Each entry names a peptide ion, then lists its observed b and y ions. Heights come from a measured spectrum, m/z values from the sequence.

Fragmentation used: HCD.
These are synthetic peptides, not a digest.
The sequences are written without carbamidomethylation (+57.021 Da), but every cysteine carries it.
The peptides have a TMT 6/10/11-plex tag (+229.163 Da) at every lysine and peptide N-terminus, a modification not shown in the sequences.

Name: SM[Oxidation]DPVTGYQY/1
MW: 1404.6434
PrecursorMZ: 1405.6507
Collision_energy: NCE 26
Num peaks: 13
317.202 3 b1
464.238 5 b2
579.265 100 b3
631.272 3 y5
676.317 3 b4
775.386 35 b5
827.393 23 y7
876.433 23 b6
933.455 15 b7
942.420 3 y8
1089.456 1 y9
1096.518 35 b8
1224.577 35 b9

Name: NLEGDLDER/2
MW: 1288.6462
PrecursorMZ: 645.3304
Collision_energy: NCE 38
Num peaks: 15
175.119 30 y1
304.162 100 y2
344.213 16 b1
419.188 1 y3
457.297 7 b2
532.273 9 y4
586.340 6 b3
643.361 1 b4
704.321 3 y6
758.388 13 b5
833.364 1 y7
871.472 1 b6
946.448 1 y8
986.499 10 b7
1115.542 1 b8

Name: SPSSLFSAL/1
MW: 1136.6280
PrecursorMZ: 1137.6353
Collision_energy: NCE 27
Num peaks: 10
317.202 53 b1
414.255 1 b2
437.239 1 y4
501.287 17 b3
588.319 34 b4
701.403 87 b5
821.440 61 y8
848.472 100 b6
935.504 73 b7
1006.541 86 b8

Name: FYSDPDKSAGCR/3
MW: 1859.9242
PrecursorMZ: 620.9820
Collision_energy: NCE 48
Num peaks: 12
175.119 97 y1
335.150 13 y2
377.239 100 b1
392.171 14 y3
454.253 7 y6^2+
463.208 27 y4
540.302 34 b2
550.240 22 y5
627.334 17 b3
742.361 50 b4
907.498 6 y6
954.441 7 b6

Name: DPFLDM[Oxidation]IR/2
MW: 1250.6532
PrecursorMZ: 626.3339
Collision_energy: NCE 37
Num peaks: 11
175.119 34 y1
288.203 9 y2
345.197 100 b1
435.238 8 y3
442.250 6 b2
589.318 28 b3
663.349 1 y5
702.402 14 b4
817.429 64 b5
907.471 12 y7
964.465 3 b6

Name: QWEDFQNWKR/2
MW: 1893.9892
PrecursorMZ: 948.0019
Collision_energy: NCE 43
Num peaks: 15
175.119 49 y1
358.229 100 b1
532.377 10 y2
544.308 16 b2
554.317 5 y6^2+
673.351 13 b3
718.456 10 y3
788.378 51 b4
832.499 7 y4
935.446 10 b5
960.558 5 y5
1063.505 6 b6
1107.626 28 y6
1177.548 11 b7
1222.653 7 y7